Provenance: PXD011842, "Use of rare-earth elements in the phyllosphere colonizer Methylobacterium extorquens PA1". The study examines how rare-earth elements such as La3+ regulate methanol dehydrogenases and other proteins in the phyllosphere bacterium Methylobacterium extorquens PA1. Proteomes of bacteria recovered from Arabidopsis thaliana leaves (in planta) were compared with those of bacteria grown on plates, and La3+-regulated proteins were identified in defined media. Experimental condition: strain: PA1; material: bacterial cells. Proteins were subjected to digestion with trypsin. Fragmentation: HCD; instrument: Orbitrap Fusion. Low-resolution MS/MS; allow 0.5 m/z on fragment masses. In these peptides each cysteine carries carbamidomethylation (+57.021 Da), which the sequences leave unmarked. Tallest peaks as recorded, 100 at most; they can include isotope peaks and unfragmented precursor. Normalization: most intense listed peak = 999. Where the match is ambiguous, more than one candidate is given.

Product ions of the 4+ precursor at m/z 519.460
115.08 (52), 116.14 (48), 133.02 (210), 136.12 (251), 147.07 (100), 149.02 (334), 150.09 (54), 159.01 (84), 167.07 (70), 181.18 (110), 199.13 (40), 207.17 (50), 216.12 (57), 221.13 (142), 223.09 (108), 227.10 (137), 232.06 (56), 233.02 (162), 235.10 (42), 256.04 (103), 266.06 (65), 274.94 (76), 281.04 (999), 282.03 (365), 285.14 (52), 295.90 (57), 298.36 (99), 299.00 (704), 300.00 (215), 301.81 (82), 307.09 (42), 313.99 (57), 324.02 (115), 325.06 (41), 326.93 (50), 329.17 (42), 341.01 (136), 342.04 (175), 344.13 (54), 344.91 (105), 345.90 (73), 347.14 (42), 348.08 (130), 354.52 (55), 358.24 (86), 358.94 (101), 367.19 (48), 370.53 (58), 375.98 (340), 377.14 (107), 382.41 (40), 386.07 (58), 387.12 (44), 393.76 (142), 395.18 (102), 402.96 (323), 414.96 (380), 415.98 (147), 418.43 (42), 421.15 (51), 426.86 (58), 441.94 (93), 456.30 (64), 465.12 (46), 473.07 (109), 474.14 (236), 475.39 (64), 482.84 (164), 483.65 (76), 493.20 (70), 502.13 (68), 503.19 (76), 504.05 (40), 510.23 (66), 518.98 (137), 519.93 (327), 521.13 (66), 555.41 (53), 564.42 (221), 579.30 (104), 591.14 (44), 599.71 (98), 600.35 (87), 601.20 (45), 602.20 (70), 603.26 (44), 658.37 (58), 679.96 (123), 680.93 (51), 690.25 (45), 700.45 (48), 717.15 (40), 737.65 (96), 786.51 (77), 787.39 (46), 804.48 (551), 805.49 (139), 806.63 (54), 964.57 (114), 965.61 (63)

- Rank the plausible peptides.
  TGGCPEDCAYCPQSAHHK (confident, 99%)

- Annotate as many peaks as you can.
  * 136.12 = Y immonium
* 147.07 = y_1
* 159.01 = b_2
* 216.12 = b_3
* 375.98 = b_4
* 377.14 = b_4 isotope
* 402.96 = y_7^2
* 421.15 = y_3
* 473.07 = b_5
* 482.84 = y_8^2
* 564.42 = y_9^2
* 579.30 = y_5
* 599.71 = y_10^2
* 602.20 = b_6
* 679.96 = y_11^2
* 717.15 = b_7
* 737.65 = y_12^2
* 804.48 = y_7
* 805.49 = y_7 isotope
* 964.57 = y_8
* 965.61 = y_8 isotope